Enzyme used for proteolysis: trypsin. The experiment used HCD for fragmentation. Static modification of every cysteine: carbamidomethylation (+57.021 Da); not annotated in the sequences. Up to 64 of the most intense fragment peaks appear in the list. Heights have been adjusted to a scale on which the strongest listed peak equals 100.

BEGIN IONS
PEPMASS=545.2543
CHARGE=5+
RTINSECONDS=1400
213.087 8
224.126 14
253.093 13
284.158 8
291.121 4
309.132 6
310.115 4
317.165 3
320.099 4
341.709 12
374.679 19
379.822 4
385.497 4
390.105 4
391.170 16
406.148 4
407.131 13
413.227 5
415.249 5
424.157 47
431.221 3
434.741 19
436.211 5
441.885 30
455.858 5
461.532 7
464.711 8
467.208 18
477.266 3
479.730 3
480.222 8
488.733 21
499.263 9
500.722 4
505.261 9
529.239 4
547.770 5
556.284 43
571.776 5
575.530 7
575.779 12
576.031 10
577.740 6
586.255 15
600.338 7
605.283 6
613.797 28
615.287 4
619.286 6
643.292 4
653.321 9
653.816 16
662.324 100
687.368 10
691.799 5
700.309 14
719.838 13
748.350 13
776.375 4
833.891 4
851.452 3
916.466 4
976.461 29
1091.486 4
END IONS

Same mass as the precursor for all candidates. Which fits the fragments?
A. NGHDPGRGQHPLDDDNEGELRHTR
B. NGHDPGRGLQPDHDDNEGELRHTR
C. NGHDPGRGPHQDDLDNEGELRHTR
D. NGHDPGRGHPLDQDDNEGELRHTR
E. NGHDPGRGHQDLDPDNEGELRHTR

Selected: E, NGHDPGRGHQDLDPDNEGELRHTR.

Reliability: confident, 99%
Peak annotations: int(DP) at 213.087, int(HD) at 253.093, b3-H2O at 291.121, b3 at 309.132, int(GHD) at 310.115, y5^2 at 341.709, b11^3 at 391.170, b4-H2O at 406.148, b4-NH3 at 407.131, y3 at 413.227, b4 at 424.157, y7^2 at 434.741, y11^3 at 441.885, b9^2 at 464.711, b13^3 at 467.208, y12^3 at 480.222, y8^2 at 499.263, int(PGRGH) at 505.261, y9-NH3^2 at 547.770, y9^2 at 556.284, b11-NH3^2 at 577.740, b11^2 at 586.255, y10-NH3^2 at 605.283, y10^2 at 613.797, y11-H2O^2 at 653.321, y11-NH3^2 at 653.816, y11^2 at 662.324, b13-NH3^2 at 691.799, b13^2 at 700.309, y12^2 at 719.838, y13^2 at 776.375, y14^2 at 833.891, y7-NH3 at 851.452